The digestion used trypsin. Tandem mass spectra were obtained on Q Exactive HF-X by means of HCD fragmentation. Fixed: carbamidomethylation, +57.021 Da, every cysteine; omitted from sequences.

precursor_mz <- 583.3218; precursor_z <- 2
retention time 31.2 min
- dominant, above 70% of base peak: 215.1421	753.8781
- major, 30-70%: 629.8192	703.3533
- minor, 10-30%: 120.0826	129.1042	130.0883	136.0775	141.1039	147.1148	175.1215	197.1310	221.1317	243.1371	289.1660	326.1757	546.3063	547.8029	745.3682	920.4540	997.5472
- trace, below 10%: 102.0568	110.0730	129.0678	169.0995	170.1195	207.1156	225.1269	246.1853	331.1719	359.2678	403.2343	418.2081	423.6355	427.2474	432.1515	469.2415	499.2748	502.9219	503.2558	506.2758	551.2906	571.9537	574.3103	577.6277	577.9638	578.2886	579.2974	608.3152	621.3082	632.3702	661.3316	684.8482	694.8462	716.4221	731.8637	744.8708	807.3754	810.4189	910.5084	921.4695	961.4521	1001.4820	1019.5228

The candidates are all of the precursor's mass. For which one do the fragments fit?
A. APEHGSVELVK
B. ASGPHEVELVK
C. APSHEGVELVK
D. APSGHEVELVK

The answer is D. Tally of matched b and y ions: 10 for A, 9 for B, 11 for C and 13 for D.

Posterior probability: 99%
Fragment annotation: 147.11 is y1 +K, 246.19 is y2 +V, 359.27 is y3 +L, 716.42 is y6 +EVE, 427.25 is y7(2+) +H, 910.51 is y8 +G, 997.55 is y9 +S, 499.27 is y9(2+), 547.80 is y10(2+) +P, 169.10 is b2 +AP, 807.38 is b8, 920.45 is b9 +L, 1019.52 is b10 +V, 129.10 is y1-H2O, 130.09 is y1-NH3, 141.10 is a2, 574.31 is precursor-H2O(2+), 102.06 is immonium E, 110.07 is immonium H